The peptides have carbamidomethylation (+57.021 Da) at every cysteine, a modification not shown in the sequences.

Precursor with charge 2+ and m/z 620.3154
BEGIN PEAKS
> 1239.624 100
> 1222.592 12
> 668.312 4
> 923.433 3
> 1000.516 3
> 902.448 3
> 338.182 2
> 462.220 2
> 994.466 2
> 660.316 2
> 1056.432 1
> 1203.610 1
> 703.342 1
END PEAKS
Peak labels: 1239.62 [parent] | 902.45 [b8] | 338.18 [y2] | 660.32 [b6]
Peptide matches:
#1 RNGAFNIEYR, probability 0.60
#2 anything else, probability 0.40
Measured neutral mass: 1238.616 Da

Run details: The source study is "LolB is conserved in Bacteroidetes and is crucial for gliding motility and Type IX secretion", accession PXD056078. The specimen is from Flavobacterium johnsoniae. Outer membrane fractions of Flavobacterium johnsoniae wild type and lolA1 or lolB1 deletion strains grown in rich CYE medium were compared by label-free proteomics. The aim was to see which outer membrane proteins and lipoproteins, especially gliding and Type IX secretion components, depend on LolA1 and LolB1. Proteolysis was carried out with trypsin. The data come from timsTOF Pro.